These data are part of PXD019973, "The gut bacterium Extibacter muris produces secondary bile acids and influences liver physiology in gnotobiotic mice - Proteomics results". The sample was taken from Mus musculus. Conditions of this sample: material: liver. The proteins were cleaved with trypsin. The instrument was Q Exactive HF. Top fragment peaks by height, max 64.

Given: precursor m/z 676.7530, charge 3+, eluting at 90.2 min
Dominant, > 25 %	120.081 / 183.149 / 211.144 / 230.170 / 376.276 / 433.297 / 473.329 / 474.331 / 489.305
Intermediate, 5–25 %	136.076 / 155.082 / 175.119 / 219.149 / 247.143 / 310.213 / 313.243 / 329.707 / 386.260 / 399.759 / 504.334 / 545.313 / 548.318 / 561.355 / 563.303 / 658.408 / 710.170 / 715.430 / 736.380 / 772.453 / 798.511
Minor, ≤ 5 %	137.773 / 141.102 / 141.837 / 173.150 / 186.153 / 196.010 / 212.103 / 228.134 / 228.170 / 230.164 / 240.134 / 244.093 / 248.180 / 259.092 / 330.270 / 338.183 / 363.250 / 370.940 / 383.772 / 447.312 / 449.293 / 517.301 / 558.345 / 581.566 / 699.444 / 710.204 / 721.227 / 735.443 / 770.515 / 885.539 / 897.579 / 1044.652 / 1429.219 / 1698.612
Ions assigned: 230.170 (whole tag) | 120.081 (imm. F) | 433.297 (y2) | 489.305 (b2) | 376.276 (y1) | 561.355 (y4) | 772.453 (y7) | 310.213 (internal-PLV) | 658.408 (y5) | 798.511 (b5) | 504.334 (y3) | 715.430 (y6) | 329.707 (y5++) | 399.759 (b5++) | 770.515 (a5) | 885.539 (y8) | 212.103 (internal-GGP) | 449.293 (b6++) | 228.134 (internal-LGG) | 897.579 (b6) | 699.444 (b4) | 1044.652 (b7)
Possible sequences:
  MK[+229.1629]PLVVFVLGGPGAGK[+229.1629]	99%
Modified residues: a TMT 6/10/11-plex tag on K2 and a TMT 6/10/11-plex tag on K16
Molecular formula: C90[13C]8H164N20[15N]2O21S
Theoretical neutral mass: 2027.2371 Da
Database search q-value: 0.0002
Source protein: UMP-CMP kinase (Cmpk1, Q9DBP5)
Position in protein: 1-16
Taxon: Mus musculus
Order taken from the database: M1-K2, P3-L4